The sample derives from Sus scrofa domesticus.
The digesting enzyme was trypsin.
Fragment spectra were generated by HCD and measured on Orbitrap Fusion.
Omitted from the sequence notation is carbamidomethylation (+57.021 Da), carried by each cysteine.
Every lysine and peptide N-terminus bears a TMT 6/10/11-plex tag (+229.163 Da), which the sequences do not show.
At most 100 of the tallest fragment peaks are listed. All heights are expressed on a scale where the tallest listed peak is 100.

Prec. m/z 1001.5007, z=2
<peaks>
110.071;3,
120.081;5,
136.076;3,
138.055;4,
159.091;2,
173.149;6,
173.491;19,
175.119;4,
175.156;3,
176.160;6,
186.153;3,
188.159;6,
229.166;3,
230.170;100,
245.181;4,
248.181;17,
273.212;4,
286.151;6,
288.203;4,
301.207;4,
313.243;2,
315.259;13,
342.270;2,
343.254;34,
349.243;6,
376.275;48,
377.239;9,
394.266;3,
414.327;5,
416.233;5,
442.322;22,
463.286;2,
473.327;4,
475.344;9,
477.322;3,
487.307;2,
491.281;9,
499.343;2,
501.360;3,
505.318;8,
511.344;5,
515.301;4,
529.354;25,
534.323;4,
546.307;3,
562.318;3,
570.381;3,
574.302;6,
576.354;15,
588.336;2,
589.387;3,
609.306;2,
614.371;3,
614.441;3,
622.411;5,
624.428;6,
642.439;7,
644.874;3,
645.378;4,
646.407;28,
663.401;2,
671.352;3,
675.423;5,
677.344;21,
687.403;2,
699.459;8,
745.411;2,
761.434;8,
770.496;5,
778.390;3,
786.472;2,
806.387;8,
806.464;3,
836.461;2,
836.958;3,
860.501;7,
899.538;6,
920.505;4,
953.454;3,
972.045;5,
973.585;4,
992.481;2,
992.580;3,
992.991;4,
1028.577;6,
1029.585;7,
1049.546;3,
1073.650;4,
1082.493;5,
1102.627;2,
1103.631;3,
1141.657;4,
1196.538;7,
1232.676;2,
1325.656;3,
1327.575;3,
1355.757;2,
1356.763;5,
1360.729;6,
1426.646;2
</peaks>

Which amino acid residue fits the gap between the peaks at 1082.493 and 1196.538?
Difference 114.045, in line with asparagine (N) (residue mass 114.043).

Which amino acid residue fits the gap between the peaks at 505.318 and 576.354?
The step is 71.036; alanine (A) has residue mass 71.037 and matches it.

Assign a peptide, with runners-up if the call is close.
FNADEFENMVAEK (prob. 0.99)

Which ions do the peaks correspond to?
376.275 is y1, 505.318 is y2, 576.354 is y3, 675.423 is y4, 806.464 is y5, 920.505 is y6, 1049.546 is y7, 1325.656 is y9, 377.239 is b1, 491.281 is b2, 562.318 is b3, 677.344 is b4, 806.387 is b5, 953.454 is b6, 1082.493 is b7, 1196.538 is b8, 1327.575 is b9, 1426.646 is b10, 487.307 is y2-H2O, 349.243 is a1, 463.286 is a2, 534.323 is a3, 778.390 is a5, 992.991 is precursor-NH3++, 120.081 is immonium F, 230.170 is intact tag

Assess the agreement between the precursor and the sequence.
The theoretical m/z is 1001.5032, which gives an error of -2.5 ppm.

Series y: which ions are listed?
y1, y2, y3, y4, y5, y6, y7 and y9.

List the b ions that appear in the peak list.
b1, b2, b3, b4, b5, b6, b7, b8, b9 and b10.